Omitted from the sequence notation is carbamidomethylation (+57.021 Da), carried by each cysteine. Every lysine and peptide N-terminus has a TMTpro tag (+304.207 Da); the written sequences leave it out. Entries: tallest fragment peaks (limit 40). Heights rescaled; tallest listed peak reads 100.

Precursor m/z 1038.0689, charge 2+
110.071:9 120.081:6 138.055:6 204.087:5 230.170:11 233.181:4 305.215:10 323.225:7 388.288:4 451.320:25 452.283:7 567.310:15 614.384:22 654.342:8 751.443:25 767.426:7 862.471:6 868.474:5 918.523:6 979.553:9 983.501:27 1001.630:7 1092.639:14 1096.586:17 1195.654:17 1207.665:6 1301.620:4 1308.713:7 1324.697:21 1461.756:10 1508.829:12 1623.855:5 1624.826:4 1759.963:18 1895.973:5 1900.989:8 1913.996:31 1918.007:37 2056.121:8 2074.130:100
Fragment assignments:
imm H: 110.071
imm F: 120.081
cleaved tag: 305.215
y(1): 451.320
b(1): 452.283
b(2): 567.310
y(2): 614.384
b(3): 654.342
y(3): 751.443
b(4): 767.426
y(4)-H2O: 862.471
b(5): 868.474
y(5): 979.553
b(6): 983.501
y(6): 1092.639
b(7): 1096.586
b(8): 1195.654
y(7): 1207.665
y(8): 1308.713
b(9): 1324.697
b(10): 1461.756
y(10): 1508.829
y(11): 1623.855
b(11): 1624.826
Interpretation: FDSLTDLVEHYK, probability 99%
Theoretical neutral mass: 2074.1232 Da | Intensity explained: 53% | Cleavages seen: 11 of 11 | Taxon: Rattus norvegicus | Precursor neutral mass: 2074.123 Da | Residues the ladder does not order: none

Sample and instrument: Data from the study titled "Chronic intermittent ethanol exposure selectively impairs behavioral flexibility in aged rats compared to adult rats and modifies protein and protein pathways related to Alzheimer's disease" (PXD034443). Biological source: Rattus norvegicus. Recorded for this sample: material: hippocampus; time: young adult (8 weeks old at start); tmt mix: ethanol gavage and water gavage rats; fraction: 6. Proteins were cut into peptides with trypsin. Instrument of acquisition: Q Exactive HF.